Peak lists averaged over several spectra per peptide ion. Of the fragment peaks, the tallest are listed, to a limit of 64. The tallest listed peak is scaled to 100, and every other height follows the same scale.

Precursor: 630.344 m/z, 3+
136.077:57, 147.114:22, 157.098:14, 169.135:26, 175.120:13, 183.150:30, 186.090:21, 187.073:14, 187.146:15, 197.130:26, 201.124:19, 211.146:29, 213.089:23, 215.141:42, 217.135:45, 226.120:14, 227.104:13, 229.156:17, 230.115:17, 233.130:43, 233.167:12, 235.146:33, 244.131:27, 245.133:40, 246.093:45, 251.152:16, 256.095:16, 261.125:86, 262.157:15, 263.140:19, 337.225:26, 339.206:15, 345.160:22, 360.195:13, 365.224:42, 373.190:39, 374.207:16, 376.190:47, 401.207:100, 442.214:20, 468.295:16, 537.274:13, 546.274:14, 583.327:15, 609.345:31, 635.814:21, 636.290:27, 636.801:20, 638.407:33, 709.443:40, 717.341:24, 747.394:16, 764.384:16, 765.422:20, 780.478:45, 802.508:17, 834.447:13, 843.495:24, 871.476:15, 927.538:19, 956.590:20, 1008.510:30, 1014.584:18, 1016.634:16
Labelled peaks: y1 +K (147.11), y4 +HAL (468.30), y6 +GL (638.41), y7 +A (709.44), y8 +A (780.48), y10 +SF (1014.58), b2 +DK (244.13), b2-H2O (226.12), b2-NH3 (227.10), b3-H2O (339.21), b9-H2O++ (546.27)
Call: DKLFLEESFAAGLHALK [confident, 99%]
Modified residues: none
Chemical formula: C88H137N21O25
Calculated mass: 1888.0094 Da
Intensity explained: 15%
From protein: Phosphoserine aminotransferase (serC, P23721)
Taxon: Escherichia coli

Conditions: The biological source of the sample is Escherichia coli. For these spectra the fragmentation method was HCD.